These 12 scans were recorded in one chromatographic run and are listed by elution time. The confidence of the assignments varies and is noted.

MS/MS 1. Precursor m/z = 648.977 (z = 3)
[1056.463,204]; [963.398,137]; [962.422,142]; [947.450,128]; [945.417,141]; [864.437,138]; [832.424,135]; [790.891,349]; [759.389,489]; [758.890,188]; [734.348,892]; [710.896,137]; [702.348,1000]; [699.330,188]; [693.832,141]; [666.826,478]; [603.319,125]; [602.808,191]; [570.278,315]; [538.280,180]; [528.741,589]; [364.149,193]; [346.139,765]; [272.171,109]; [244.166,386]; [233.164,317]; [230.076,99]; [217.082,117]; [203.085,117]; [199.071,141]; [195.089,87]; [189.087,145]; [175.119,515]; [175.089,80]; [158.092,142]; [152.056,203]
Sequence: DTFIAEQGHGM(ox)GRPGQAR selected as M+1 (good, 85%); something else (speculative, 15%)
Matched intensity: 63%
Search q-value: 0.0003
Marked peaks:
158.09 y(1)-NH3
175.12 y(1)
189.09 a(2)
195.09 internal GH
199.07 b(2)-H2O
217.08 b(2)
346.14 b(3)-H2O
364.15 b(3)
528.74 b(10) 2+
538.28 y(11)-CH4SO 2+
570.28 y(11) 2+
702.35 y(14)-CH4SO 2+
734.35 y(14) 2+
758.89 y(15)-CH4SO 2+
759.39 y(15)-CH4SO 2+ 13C
790.89 y(15) 2+

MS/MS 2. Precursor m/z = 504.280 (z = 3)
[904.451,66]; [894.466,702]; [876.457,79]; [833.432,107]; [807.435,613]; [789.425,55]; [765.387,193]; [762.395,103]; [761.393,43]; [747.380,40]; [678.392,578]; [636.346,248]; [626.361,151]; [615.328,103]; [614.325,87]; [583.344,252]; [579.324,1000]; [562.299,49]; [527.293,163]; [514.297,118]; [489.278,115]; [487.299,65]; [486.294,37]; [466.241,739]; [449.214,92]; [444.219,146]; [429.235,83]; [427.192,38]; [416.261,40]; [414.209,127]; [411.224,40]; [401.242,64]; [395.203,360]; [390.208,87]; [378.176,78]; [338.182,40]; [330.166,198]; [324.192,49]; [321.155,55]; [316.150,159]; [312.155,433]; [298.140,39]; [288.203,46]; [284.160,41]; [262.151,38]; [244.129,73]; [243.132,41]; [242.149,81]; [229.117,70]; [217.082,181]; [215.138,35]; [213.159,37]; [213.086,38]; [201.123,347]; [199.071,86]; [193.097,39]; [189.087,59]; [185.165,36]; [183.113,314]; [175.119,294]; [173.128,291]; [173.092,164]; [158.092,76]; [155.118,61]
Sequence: ARADIVVSDPPELK selected as M+1 (tentative, 60%); something else (tentative, 40%)
Marked peaks:
414.21 b(4)
486.29 y(4)
527.29 b(5)
583.34 y(5)
626.36 b(6)

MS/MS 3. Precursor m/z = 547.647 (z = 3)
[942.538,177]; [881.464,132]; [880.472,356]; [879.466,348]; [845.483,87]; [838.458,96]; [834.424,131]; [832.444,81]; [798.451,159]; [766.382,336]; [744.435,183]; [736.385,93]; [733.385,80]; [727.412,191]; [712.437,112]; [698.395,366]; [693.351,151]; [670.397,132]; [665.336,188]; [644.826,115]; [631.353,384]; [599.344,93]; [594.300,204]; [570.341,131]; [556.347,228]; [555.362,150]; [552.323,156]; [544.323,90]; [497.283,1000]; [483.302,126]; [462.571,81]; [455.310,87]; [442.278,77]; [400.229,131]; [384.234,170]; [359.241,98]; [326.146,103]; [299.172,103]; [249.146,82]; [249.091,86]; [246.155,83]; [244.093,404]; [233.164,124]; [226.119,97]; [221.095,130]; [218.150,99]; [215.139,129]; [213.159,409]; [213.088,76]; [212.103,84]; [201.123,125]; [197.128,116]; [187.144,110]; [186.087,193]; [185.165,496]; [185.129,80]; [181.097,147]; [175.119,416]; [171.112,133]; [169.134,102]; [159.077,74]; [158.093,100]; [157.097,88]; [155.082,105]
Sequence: RLNVSQPTISNALAR selected as M+1 (firm, 99%)
Matched intensity: 34%
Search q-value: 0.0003
Marked peaks:
158.09 y(1)-NH3
175.12 y(1)
246.16 y(2)
299.17 internal NAL
359.24 y(3)
384.23 b(3)
455.31 a(4)
483.30 b(4)
544.32 y(5)
552.32 b(5)-H2O
570.34 b(5)
631.35 y(6)
670.40 a(6)
698.40 b(6)
727.41 y(7)-NH3
744.44 y(7)
845.48 y(8)
879.47 b(8)-NH3
880.47 b(8)-NH3 13C
942.54 y(9)

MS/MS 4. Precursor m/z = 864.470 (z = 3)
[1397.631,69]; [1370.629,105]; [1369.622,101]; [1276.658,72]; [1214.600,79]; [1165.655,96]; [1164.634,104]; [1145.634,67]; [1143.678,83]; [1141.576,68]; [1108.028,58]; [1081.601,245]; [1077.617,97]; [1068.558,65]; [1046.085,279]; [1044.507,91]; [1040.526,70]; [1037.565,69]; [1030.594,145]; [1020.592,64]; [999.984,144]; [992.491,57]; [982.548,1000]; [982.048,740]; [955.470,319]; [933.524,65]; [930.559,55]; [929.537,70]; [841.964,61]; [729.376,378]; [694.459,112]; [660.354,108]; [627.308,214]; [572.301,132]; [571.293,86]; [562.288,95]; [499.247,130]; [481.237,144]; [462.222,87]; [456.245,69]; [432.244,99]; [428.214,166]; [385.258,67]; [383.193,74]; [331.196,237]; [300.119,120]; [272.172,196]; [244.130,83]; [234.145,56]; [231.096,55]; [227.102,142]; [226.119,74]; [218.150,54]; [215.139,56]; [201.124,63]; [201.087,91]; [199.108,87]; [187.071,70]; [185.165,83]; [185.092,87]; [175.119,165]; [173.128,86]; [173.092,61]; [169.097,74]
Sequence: PSDKAQPAIVLVRPQMGENIGAAAR selected as M+2 (good, 90%)
Matched intensity: 42%
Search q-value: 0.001
Marked peaks:
175.12 y(1)
185.09 b(2)
300.12 b(3)
428.21 b(4)
481.24 b(5)-H2O
499.25 b(5)
627.31 b(6)
933.52 y(18) 2+
982.05 y(19) 2+
982.55 y(19) 2+ 13C
1037.57 y(20)-NH3 2+
1046.09 y(20) 2+
1081.60 y(21) 2+
1145.63 y(22) 2+
1214.60 y(12)

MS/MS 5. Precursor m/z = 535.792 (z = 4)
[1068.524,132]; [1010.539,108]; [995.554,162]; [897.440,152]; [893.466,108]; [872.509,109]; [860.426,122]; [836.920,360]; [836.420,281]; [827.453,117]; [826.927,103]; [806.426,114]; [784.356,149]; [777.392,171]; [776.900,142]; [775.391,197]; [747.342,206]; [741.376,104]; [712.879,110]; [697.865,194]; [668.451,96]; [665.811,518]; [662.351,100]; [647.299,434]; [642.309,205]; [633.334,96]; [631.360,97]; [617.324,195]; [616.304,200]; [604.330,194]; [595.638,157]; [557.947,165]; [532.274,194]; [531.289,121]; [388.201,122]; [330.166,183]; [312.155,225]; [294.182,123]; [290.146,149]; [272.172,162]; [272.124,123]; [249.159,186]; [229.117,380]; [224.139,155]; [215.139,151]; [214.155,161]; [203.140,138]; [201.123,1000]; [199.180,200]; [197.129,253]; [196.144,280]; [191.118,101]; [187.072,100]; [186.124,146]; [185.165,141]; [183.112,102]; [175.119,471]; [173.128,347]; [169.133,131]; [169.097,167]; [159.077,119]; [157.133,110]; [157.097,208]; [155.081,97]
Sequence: QIIISADRAPGEIKDLEDR selected as M+1 (good, 90%)
Matched intensity: 27%
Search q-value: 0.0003
Marked peaks:
175.12 y(1)
214.16 a(2)
224.14 b(2)-H2O
290.15 y(2)
388.20 y(6) 2+
531.29 p-NH3 4+
532.27 y(4)
557.95 y(15) 3+
595.64 y(16) 3+
617.32 b(12)-H2O 2+
633.33 y(17) 3+
647.30 y(5)
775.39 y(6)
836.42 y(15) 2+
836.92 y(15) 2+ 13C

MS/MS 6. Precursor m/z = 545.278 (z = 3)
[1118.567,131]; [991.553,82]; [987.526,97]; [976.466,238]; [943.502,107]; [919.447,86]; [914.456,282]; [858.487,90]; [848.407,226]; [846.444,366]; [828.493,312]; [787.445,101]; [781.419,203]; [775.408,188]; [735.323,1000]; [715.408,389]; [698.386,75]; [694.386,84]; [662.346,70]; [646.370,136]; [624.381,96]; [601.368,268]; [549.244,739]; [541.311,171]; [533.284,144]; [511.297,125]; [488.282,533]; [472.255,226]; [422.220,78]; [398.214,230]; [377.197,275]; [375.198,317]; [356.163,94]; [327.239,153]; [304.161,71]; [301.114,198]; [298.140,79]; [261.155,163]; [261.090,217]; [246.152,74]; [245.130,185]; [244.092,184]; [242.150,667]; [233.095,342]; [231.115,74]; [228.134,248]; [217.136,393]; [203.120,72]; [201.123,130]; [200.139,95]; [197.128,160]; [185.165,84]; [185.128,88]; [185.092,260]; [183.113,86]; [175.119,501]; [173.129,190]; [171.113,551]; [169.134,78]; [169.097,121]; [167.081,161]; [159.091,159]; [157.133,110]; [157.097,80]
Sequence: VGDQ(deam)IMEAYLLHNK selected as M+2 (tentative, 60%); VGDQIMEAYLLHNK selected as M+3 (speculative, 25%)
The 1 Da shift has two readings: isotope or deamidation.
Marked peaks, assuming the first:
157.10 b(2)
261.16 y(2)
398.21 y(3)
511.30 y(4)
624.38 y(5)
787.45 y(6)
858.49 y(7)
987.53 y(8)
1118.57 y(9)

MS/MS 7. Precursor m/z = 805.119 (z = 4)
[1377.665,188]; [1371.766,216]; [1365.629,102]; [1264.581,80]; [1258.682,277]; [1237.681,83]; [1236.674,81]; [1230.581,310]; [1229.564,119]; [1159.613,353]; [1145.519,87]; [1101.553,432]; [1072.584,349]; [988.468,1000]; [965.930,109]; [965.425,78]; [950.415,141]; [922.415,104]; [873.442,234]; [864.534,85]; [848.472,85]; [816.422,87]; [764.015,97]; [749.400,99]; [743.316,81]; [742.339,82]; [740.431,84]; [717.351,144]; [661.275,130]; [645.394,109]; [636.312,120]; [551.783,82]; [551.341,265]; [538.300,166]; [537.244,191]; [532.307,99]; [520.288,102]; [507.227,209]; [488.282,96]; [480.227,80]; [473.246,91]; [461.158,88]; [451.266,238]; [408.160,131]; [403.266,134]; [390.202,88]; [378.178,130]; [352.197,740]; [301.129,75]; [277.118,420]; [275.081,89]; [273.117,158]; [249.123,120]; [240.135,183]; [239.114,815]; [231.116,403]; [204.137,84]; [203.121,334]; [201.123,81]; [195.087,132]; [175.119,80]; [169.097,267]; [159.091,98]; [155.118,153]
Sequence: VTC(cam)NWVPAPAAVNSDTFTC(cam)DTQDIEGAKK + a sodium ion in place of a proton (+21.982 Da) (site open) (tentative, 40%); something else (tentative, 60%)
Marked peaks:
159.09 immonium W
201.12 b(2)
403.27 y(4)
532.31 y(5)
645.39 y(6)
661.28 b(5)
742.34 b(6)-H2O
743.32 b(6)-NH3
764.02 y(21) 3+
1145.52 y(21) 2+
1229.56 y(23) 2+
1264.58 y(11)
1365.63 y(12)

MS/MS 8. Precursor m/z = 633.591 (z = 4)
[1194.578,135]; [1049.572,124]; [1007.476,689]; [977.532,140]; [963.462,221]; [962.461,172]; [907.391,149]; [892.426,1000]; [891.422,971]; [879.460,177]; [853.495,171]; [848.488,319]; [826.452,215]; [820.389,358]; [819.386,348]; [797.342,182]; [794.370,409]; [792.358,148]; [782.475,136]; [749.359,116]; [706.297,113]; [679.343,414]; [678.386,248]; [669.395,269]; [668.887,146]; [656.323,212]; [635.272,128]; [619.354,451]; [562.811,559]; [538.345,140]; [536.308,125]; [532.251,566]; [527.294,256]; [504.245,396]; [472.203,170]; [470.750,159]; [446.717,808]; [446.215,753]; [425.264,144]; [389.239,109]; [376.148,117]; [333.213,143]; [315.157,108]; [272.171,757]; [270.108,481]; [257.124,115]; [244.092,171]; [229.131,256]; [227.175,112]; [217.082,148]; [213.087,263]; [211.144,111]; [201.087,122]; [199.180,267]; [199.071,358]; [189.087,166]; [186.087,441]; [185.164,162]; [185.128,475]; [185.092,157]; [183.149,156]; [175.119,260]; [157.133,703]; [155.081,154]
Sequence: LLETGHLDPSMVIALSGPAAREPR selected as M+1 (good, 90%)
Matched intensity: 20%
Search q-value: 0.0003
Marked peaks:
175.12 y(1)
199.18 a(2)
227.18 b(2)
272.17 y(2)
470.75 y(9) 2+
527.29 y(10) 2+
562.81 y(11) 2+
619.35 y(12) 2+
668.89 y(13) 2+
669.40 y(13) 2+ 13C
826.45 y(16) 2+
879.46 b(8)
1194.58 b(11)

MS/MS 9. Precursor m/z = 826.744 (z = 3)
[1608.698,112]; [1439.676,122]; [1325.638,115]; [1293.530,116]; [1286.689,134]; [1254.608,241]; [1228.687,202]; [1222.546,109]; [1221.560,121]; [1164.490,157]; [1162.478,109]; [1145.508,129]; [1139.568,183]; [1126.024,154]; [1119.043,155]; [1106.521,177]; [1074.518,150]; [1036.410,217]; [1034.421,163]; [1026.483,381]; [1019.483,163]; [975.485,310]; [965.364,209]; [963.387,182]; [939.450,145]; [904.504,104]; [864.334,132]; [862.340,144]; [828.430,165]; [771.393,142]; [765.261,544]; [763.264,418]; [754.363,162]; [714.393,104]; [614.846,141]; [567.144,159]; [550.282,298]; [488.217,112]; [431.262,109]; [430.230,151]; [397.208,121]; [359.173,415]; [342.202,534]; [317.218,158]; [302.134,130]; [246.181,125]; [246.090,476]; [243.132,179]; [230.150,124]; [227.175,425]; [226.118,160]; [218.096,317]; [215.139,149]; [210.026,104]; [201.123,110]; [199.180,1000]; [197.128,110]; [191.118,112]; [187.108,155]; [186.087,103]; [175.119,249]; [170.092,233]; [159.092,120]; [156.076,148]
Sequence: IIDVSLTKEEQDMFDN(-nh3)SVNAVK (speculative, 25%); something else (fair, 75%)
Marked peaks:
199.18 a(2)
227.18 b(2)
246.18 y(2)
302.13 internal DVS
317.22 y(3)
342.20 b(3)
431.26 y(4)
1019.48 y(18) 2+
1222.55 y(11)
1608.70 y(14)

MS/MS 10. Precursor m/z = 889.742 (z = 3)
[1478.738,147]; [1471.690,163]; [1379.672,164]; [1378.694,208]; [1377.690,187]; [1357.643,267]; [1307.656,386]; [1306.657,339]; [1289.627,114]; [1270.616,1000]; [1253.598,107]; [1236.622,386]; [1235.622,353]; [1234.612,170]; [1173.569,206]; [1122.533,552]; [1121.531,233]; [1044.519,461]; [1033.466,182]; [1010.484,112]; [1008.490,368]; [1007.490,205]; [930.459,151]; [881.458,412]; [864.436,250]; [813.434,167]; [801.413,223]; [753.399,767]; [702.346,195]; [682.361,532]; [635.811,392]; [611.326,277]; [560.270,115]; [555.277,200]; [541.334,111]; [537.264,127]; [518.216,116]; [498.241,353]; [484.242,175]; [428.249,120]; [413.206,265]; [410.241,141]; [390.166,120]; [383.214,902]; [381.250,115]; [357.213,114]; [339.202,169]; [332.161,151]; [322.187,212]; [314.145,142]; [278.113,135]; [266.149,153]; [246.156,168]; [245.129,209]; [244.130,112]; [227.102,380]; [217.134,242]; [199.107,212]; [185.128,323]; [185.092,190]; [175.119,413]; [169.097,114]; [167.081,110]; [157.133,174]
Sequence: FPSVEAAVECYNSPEYQAALDHAR (firm, 99%)
Matched intensity: 62%
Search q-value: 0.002
Marked peaks:
157.13 internal AL-CO
167.08 internal PS-H2O
175.12 y(1)
185.09 internal PS
185.13 internal AL
199.11 internal PE-CO
217.13 a(2)
227.10 internal PE
245.13 b(2)
246.16 y(2)
278.11 internal YN
332.16 b(3)
383.21 y(3)
390.17 internal PEY
484.24 internal PSVEA
498.24 y(4)
555.28 internal PSVEAA
560.27 b(5)
611.33 y(5)
635.81 y(11) 2+
682.36 y(6)
702.35 b(7)
753.40 y(7)
801.41 b(8)
864.44 y(8)-NH3
881.46 y(8)
930.46 b(9)
1033.47 b(10)
1044.52 y(9)
1173.57 y(10)
1253.60 y(11)-NH3
1270.62 y(11)
1357.64 y(12)
1471.69 y(13)

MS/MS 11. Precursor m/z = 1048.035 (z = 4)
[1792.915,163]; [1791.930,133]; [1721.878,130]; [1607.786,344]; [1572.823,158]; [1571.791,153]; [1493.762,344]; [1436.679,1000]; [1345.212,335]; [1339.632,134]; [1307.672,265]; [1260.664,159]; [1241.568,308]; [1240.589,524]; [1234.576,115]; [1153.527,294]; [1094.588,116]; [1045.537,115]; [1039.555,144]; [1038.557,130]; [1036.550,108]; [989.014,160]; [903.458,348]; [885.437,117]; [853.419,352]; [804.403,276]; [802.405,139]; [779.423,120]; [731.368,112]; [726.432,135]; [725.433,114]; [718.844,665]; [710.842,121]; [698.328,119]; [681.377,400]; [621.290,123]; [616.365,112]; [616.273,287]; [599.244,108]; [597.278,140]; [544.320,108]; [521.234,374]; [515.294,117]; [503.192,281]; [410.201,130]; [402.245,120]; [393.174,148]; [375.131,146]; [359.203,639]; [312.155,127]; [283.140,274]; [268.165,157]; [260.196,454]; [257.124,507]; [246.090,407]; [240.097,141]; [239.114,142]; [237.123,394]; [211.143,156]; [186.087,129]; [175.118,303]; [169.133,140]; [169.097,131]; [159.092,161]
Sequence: TYQQPLATPANWETGQDVIVALALDNAAAEEKYGALDIK selected as M+1 (tentative, 40%); TYQQPLATPANWQTGQDVIVALALDNAAAEEKYGALDIK selected as M+2 (speculative, 15%); TYQQPLATPAN(deam)WQTGQDVIVALALDNAAAEEKYGALDIK selected as M+1 (speculative, 10%); TYQQPLATPANWQTGQDVIVALALDN(deam)AAAEEKYGALDIK selected as M+1 (speculative, 10%); something else (speculative, 25%)
Marked peaks, assuming the first:
159.09 immonium W
237.12 a(2)
257.12 internal NAA
260.20 y(2)
283.14 internal PAN
393.17 b(3)
521.23 b(4)
616.37 y(6)
731.37 b(6)
779.42 y(7)
802.41 b(7)
804.40 y(15) 2+
885.44 b(8)-H2O
903.46 b(8)
1036.55 y(9)
1094.59 y(21) 2+
1307.67 y(12)
1493.76 y(28)-NH3 2+
1607.79 y(15)
1791.93 y(17)

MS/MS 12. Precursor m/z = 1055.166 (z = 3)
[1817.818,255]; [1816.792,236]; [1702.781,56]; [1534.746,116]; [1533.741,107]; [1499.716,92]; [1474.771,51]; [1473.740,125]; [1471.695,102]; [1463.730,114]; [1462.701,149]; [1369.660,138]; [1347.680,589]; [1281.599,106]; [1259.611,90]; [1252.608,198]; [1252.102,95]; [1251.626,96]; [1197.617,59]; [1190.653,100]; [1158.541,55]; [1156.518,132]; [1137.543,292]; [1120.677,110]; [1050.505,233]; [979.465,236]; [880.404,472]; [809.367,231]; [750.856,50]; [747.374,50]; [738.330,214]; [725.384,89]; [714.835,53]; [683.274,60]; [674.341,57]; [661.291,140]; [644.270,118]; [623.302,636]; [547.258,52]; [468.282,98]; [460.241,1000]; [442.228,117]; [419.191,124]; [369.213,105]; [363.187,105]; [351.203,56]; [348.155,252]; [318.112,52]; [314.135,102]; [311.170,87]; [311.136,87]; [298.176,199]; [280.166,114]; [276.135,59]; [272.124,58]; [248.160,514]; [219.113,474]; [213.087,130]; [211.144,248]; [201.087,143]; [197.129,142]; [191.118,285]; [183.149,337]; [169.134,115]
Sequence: unknown

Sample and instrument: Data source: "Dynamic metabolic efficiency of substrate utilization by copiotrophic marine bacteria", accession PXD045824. Organisms in this study: Alteromonas macleodii and Ruegeria pomeroyi DSS-3. Recorded for this sample: strain: DSS-3; material: cells; medium: acetate. Proteins were digested with trypsin. Note that the instrument was Orbitrap Fusion.